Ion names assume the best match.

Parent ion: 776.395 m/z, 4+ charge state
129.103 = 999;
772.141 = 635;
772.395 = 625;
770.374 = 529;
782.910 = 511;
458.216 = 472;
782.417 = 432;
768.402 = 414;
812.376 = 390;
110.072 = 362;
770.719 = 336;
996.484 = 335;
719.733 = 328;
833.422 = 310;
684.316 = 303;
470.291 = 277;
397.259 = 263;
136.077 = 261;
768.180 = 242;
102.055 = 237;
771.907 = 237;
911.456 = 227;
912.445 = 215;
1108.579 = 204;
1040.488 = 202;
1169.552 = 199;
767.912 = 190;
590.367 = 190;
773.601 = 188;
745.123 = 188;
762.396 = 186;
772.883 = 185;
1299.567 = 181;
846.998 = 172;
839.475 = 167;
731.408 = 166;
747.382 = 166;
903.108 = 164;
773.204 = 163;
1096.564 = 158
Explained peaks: Imm-E = 102.055 | Imm-H = 110.072 | y1-18 = 129.103 | Imm-Y = 136.077 | y3 = 397.259 | b3 = 458.216 | b5 = 684.316 | b12(2+) = 770.374 | precursor-17(4+) = 772.141 | precursor-17(4+) 13C = 772.395 | y14(2+) = 782.417 | b6 = 812.376 | y7 = 833.422 | y8 = 996.484 | b8 = 1040.488 | y19(2+) = 1096.564
Likeliest peptide: RWDPEQVEEEKIPALGTKYYSADIHK
Probability: 90%
Formula: C140H212N36O44 | Calculated monoisotopic mass: 3101.5458 Da | Intensity explained: 54% | Bonds covered: 9 of 25 | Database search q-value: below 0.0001 | From protein: Polyamine aminopropyltransferase (speE, A0A8S0W6K7) | Position in protein: 237-262 | Precursor neutral mass: 3101.551 Da

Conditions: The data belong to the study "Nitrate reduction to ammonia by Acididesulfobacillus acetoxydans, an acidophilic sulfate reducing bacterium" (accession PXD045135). Origin (species): Acididesulfobacillus acetoxydans. Cleavage enzyme: trypsin. Mass spectrometer: Orbitrap Exploris 480. Fragmentation method: HCD.